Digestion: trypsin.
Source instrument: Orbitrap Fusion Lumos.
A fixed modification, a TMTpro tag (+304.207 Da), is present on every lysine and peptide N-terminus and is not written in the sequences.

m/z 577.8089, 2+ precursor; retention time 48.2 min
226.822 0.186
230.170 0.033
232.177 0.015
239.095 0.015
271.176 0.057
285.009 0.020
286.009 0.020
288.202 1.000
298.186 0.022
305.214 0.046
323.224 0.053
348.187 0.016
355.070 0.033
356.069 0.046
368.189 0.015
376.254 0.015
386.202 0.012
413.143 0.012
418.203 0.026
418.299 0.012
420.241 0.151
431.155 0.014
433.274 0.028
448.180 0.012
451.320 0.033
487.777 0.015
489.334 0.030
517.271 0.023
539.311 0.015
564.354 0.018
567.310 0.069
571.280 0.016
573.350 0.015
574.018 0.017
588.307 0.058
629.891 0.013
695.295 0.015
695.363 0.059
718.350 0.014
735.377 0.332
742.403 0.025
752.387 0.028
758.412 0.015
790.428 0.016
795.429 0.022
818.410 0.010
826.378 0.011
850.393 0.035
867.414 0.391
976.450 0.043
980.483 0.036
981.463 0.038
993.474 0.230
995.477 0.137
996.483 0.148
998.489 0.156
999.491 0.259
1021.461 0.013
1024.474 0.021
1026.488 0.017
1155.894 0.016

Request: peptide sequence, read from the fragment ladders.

Precursor m/z 577.8089, charge 2+, neutral mass 1153.603 Da.

In the y series, reading runs from the C-terminus and begins at water plus a proton (19.018):
y2 288.202: +269.184 = perhaps L/I + R (order unknown)
y 588.307: +300.105 = perhaps H + Y, or N + W (order unknown)
y 735.377: +147.070 = F
How far from the last y ion to MH+? 419.23 = D with the terminal +304.21

b ladder from the N-terminus, baseline proton = 1.007:
b1 420.241: +419.234 = D with the terminal +304.21
b2 567.310: +147.069 = F
b3 695.363: +128.053 = Q
b4 752.387: +57.024 = G
b5 867.414: +115.027 = D
From: last b ion; to: whole peptide (MH+ - H2O); difference: 269.19 = perhaps L/I + R (order unknown)

Partial sequence: DFQGD{269.184}.

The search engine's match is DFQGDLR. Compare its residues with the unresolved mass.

LR weighs 269.185, for the gap of 269.184.
Calculated mass 1153.605 Da; observed 1153.603 Da.

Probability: 0.99
Marked peaks:
m/z 271.18: y_2-NH3
m/z 288.20: y_2
m/z 305.21: cleaved tag
m/z 368.19: y_6²⁺
m/z 386.20: y_3-NH3
m/z 420.24: b_1
m/z 448.18: int. FQGD
m/z 539.31: a_2
m/z 567.31: b_2
m/z 571.28: y_5-NH3
m/z 588.31: y_5
m/z 695.36: b_3
m/z 718.35: y_6-NH3
m/z 735.38: y_6
m/z 752.39: b_4
m/z 850.39: b_5-NH3
m/z 867.41: b_5